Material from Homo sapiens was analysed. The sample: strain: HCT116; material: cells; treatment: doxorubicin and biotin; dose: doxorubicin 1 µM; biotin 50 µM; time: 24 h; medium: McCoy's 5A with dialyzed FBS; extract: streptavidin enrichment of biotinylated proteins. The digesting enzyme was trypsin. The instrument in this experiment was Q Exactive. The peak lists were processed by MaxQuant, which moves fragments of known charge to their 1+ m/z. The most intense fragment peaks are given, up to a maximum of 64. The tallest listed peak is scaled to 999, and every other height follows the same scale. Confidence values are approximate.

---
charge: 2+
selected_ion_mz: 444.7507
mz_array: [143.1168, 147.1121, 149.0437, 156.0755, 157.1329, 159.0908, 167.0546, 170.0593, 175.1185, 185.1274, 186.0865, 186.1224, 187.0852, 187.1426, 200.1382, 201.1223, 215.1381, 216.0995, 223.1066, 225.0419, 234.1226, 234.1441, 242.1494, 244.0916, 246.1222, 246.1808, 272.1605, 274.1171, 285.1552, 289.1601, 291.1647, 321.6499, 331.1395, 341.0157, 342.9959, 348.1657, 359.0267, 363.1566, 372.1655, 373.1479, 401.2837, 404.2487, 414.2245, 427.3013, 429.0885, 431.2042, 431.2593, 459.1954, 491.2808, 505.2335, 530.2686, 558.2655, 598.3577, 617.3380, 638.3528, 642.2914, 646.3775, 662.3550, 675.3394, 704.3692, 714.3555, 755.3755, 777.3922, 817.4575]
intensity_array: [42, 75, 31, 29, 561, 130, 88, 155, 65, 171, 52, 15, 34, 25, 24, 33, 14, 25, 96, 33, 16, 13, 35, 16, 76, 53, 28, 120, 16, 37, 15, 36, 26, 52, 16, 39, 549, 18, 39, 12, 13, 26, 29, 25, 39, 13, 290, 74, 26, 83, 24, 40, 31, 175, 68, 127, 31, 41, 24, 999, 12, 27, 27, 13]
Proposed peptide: AISWGQVK (confidence 99%)
Modifications: none
Theoretical neutral mass: 887.4865 Da
Bond coverage: 6 of 7
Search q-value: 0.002
Protein match: Protein ELYS (AHCTF1, Q8WYP5)
Protein positions: 803-810
Organism: Homo sapiens
Measured neutral mass: 887.487 Da
Termini: one end was not made by the enzyme
Stretches of unproven order: G5-Q6
Assignments: 147.11 -> y1 | 246.18 -> y2 | 431.26 -> y4 | 617.34 -> y5 | 704.37 -> y6 | 817.46 -> y7 | 185.13 -> b2 | 272.16 -> b3 | 157.13 -> a2 | 186.09 -> internal GQ | 201.12 -> internal IS | 246.12 -> internal SW-CO | 274.12 -> internal SW | 285.16 -> internal GQV | 331.14 -> internal SWG | 372.17 -> internal WGQ | 459.20 -> internal SWGQ | 159.09 -> W immonium